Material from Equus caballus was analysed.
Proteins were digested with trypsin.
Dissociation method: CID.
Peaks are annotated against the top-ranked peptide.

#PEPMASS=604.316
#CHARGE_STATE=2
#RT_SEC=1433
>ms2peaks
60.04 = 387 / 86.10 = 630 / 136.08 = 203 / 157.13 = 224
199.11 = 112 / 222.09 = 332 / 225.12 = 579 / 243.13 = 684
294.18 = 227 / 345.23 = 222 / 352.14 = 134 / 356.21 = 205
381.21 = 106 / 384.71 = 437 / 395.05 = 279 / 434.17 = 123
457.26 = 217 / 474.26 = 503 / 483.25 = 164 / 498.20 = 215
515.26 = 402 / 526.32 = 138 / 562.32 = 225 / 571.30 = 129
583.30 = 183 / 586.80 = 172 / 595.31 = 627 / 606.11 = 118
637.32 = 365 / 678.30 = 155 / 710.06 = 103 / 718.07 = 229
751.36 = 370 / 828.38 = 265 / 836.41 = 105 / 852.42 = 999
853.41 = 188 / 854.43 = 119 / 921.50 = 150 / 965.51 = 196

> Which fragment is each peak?
y(3) 345.23 | y(4) 474.26 | y(5) 637.32 | y(6) 751.36 | y(7) 852.42 | y(8) 965.51 | y(8)^2+ 483.25 | b(2) 243.13 | b(3) 356.21 | b(4) 457.26 | b(5) 571.30 | b(2)-18 225.12 | precursor-18^2+ 595.31 | S immonium 60.04 | L/I immonium 86.10 | Y immonium 136.08

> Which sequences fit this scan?
[Acetyl]-SLLTNYEGLR - very strong

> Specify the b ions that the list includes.
b2, b3, b4 and b5.

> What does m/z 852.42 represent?
The ion y(7) gives the peak at m/z 852.42; it corresponds to the last 7 residues (TNYEGLR), charge 1+.

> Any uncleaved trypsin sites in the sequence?
Zero missed sites.